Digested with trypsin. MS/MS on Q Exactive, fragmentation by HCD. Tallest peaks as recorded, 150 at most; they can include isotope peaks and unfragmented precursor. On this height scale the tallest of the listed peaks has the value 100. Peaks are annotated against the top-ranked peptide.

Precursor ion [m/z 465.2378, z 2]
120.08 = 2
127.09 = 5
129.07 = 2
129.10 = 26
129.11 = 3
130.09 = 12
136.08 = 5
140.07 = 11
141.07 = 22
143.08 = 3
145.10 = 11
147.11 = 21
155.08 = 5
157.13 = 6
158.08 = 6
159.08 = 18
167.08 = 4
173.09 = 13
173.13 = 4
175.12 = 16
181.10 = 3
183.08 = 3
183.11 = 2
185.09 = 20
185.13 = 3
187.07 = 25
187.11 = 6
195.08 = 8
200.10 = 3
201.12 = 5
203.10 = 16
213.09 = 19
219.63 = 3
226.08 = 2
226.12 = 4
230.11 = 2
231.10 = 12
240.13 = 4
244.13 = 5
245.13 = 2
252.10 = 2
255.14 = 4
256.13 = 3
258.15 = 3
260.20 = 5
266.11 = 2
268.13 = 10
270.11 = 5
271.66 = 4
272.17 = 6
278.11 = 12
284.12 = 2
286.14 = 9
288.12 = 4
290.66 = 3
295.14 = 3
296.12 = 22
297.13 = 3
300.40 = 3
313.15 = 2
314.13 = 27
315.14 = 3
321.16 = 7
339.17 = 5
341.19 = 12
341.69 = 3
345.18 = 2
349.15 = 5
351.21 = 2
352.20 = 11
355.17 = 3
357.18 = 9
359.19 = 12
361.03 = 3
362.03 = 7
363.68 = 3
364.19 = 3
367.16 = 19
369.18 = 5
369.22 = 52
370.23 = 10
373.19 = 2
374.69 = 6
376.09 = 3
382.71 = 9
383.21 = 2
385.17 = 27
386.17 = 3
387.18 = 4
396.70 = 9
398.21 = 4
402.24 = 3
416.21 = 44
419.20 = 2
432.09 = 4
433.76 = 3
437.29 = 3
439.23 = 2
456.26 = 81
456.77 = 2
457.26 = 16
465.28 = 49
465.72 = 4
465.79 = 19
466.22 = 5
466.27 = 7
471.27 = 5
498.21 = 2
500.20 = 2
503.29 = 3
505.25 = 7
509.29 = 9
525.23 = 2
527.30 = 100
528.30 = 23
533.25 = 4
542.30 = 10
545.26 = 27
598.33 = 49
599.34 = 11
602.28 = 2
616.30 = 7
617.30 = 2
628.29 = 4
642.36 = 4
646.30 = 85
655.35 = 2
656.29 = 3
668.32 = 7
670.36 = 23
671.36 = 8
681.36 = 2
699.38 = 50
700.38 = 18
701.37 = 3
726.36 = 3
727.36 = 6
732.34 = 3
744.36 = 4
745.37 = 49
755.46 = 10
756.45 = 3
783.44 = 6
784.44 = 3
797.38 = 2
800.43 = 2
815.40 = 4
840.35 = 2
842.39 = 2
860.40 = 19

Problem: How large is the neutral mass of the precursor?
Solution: 928.461 Da, calculated as (m/z − 1.00728) × 2.

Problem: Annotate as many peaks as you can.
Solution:
m/z 129.11: immonium R
m/z 175.12: y1
m/z 203.10: a2
m/z 213.09: b2-H2O
m/z 219.63: y4-H2O 2+
m/z 226.12: internal TAA-H2O
m/z 230.11: internal AAS
m/z 231.10: b2
m/z 244.13: internal TAA
m/z 255.14: y2-NH3
m/z 256.13: internal ASP
m/z 272.17: y2
m/z 290.66: y6-H2O 2+
m/z 314.13: b3-H2O
m/z 315.14: b3-H2O iso1
m/z 341.19: y7-H2O 2+
m/z 341.69: y7-H2O 2+ iso1
m/z 345.18: internal TTAA
m/z 351.21: y3-H2O
m/z 352.20: y3-NH3
m/z 369.22: y3
m/z 370.23: y3 iso1
m/z 385.17: b4-H2O
m/z 386.17: b4-H2O iso1
m/z 439.23: y4-NH3
m/z 456.26: y4
m/z 457.26: y4 iso1
m/z 509.29: y5-H2O
m/z 527.30: y5
m/z 528.30: y5 iso1
m/z 598.33: y6
m/z 599.34: y6 iso1
m/z 681.36: y7-H2O
m/z 699.38: y7
m/z 700.38: y7 iso1
m/z 800.43: y8

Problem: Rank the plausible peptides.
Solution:
1) ETTAASPPR [high]
Another precursor seems to contribute: ADVTEGPDK (2+, m/z 466.22): y1 147.11, b2 187.07, b3 286.14, y3 359.19, b4 387.18, y4 416.21, y5 545.26, y6 646.30, y7 745.37, y8 860.40